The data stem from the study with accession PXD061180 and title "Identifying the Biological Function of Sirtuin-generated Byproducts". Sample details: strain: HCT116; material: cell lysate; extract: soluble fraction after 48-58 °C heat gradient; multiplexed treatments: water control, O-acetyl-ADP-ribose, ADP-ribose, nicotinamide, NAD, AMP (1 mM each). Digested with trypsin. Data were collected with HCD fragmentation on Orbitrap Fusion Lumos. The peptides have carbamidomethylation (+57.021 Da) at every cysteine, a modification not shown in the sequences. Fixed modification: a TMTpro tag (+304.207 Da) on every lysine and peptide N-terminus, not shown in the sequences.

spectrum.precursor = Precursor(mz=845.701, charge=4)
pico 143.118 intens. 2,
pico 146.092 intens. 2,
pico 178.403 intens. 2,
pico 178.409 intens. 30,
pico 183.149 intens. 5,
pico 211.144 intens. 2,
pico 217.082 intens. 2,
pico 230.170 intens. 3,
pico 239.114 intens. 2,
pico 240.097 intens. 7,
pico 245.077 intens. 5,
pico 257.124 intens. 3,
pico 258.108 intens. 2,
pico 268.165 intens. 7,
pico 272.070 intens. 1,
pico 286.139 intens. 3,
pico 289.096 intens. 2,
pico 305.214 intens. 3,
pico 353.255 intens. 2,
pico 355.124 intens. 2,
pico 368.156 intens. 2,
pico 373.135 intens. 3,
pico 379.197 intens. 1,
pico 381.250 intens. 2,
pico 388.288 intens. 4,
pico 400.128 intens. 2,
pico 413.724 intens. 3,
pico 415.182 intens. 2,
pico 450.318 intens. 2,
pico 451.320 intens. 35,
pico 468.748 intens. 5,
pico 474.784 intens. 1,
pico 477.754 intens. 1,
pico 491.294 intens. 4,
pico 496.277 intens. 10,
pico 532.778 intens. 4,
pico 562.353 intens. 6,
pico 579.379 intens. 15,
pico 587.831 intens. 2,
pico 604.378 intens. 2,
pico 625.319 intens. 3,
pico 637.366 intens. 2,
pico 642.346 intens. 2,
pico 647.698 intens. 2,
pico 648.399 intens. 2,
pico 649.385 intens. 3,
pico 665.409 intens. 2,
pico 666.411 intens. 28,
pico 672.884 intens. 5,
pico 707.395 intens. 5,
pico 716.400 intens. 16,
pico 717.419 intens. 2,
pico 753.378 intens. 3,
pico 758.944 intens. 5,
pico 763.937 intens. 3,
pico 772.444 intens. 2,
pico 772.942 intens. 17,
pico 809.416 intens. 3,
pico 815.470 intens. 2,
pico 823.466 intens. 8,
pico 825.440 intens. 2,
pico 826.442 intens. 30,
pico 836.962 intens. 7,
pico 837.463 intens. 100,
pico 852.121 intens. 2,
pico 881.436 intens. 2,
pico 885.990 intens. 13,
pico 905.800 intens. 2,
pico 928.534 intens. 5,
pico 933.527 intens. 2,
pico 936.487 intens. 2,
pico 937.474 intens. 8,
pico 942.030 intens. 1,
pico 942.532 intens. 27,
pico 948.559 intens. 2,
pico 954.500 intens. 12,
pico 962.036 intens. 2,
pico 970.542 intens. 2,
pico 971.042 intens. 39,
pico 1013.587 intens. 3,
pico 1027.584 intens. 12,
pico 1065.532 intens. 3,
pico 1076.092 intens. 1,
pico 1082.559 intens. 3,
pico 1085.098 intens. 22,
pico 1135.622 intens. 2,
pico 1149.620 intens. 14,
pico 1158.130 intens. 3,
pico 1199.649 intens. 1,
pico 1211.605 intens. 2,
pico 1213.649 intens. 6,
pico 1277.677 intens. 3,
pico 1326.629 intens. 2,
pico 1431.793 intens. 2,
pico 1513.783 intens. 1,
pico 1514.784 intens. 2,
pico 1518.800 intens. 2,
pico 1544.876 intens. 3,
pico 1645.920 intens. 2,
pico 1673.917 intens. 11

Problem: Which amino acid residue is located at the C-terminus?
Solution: K = lysine.

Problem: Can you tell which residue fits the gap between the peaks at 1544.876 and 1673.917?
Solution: The spacing comes out at 129.041. That corresponds to glutamate (E), residue mass 129.043.

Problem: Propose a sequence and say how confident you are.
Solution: {"WLSTRPEVASIEPLGLDEQQCSQK": "99%"}

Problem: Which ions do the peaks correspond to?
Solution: 451.320 is y1; 579.379 is y2; 666.411 is y3; 826.442 is y4; 413.724 is y4^2; 954.500 is y5; 477.754 is y5^2; 1082.559 is y6; 1211.605 is y7; 1326.629 is y8; 491.294 is b1; 604.378 is b2; 948.559 is b5; 474.784 is b5^2; 587.831 is b7^2; 637.366 is b8^2; 672.884 is b9^2; 1431.793 is b10; 716.400 is b10^2; 1544.876 is b11; 772.942 is b11^2; 1673.917 is b12; 837.463 is b12^2; 885.990 is b13^2; 942.532 is b14^2; 971.042 is b15^2; 1027.584 is b16^2; 1085.098 is b17^2; 1149.620 is b18^2; 1213.649 is b19^2; 1277.677 is b20^2; 562.353 is y2-NH3; 648.399 is y3-H2O; 649.385 is y3-NH3; 809.416 is y4-NH3; 936.487 is y5-H2O; 937.474 is y5-NH3; 468.748 is y5-H2O^2; 1065.532 is y6-NH3; 532.778 is y6-H2O^2; 707.395 is b10-H2O^2; 763.937 is b11-H2O^2; 933.527 is b14-H2O^2; 962.036 is b15-H2O^2; 1076.092 is b17-H2O^2; 1645.920 is a12; 183.149 is PL-CO internal; 211.144 is PL internal; 217.082 is DE-CO internal; 240.097 is EQ-H2O internal; 245.077 is DE internal; 257.124 is QQ internal; 258.108 is EQ internal; 268.165 is PLG internal; 286.139 is GLD internal; 289.096 is QC internal; 355.124 is DEQ-H2O internal; 373.135 is DEQ internal; 381.250 is PLGL internal; 415.182 is GLDE internal; 496.277 is PLGLD internal; 625.319 is PLGLDE internal; 305.214 is whole tag

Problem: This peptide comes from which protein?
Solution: Nuclear pore membrane glycoprotein 210 (NUP210, Q8TEM1), residues 56 to 79.

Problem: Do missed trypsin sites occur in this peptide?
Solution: There are none.